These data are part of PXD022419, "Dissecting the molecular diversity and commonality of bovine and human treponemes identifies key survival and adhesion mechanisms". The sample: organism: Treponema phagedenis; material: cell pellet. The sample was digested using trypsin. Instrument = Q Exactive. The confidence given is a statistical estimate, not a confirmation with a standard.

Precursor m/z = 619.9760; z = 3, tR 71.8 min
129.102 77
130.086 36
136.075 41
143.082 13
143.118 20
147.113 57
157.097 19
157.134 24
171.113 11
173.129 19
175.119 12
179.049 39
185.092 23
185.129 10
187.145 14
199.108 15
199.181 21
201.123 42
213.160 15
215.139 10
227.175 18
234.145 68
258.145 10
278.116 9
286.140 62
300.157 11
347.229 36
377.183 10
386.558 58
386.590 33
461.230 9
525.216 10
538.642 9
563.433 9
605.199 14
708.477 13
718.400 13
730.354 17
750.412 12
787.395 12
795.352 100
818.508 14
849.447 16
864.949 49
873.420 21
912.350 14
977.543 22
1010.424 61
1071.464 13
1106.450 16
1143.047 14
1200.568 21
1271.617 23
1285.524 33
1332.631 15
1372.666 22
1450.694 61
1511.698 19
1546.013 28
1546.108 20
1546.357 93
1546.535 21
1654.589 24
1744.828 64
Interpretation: IGDISTADITMEEILSK with a sodium ion in place of a proton (+21.982 Da) (unlocalised) [probable, 90%]
Annotation: 129.102 y1-H2O | 130.086 y1-NH3 | 143.118 a2 | 147.113 y1 | 171.113 b2 | 234.145 y2 | 258.145 a3 | 286.140 b3 | 347.229 y3 | 718.400 y6 | 730.354 y13^2 | 795.352 b8 | 849.447 y7 | 1271.617 y11 | 1372.666 y12 | 1511.698 b14 | 1744.828 y16